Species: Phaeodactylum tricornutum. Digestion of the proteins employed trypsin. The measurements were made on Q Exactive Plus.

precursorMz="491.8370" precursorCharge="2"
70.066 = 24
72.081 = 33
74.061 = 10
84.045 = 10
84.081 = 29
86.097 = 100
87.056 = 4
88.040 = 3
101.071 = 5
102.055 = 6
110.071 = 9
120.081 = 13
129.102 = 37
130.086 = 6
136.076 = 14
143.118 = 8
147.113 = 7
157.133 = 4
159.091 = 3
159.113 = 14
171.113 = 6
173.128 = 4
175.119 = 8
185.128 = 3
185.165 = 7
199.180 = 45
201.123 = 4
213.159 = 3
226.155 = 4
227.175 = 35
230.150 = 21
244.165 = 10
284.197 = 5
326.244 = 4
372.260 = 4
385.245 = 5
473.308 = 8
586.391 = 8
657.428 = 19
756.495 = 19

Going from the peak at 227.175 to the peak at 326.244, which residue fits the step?
With a residue mass of 99.068, valine (V) matches the gap of 99.069.

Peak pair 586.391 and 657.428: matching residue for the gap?
The difference is 71.037, which corresponds to alanine (A), residue mass 71.037.

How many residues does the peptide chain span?
The peptide is 9 residues long.

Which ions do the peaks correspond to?
mz,ion
147.113,y1 +K
244.165,y2 +P
372.260,y3 +K
473.308,y4 +T
586.391,y5 +I
657.428,y6 +A
756.495,y7 +V
227.175,b2 +IL
326.244,b3 +V
129.102,y1-18
130.086,y1-17
226.155,y2-18
199.180,a2
143.118,int. VA-28
157.133,int. AI-28
171.113,int. VA
185.128,int. AI
185.165,int. LV-28
213.159,int. LV
230.150,int. TK
284.197,int. LVA
385.245,int. VAIT
70.066,immonium P
72.081,immonium V
74.061,immonium T
84.081,immonium K-17
86.097,immonium L/I

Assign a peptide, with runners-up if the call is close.
ILVAITKPK
Conf.: 99%

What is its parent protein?
ABC transporter domain-containing protein (PHATRDRAFT_27838, B7G0T6), residues 197 to 205.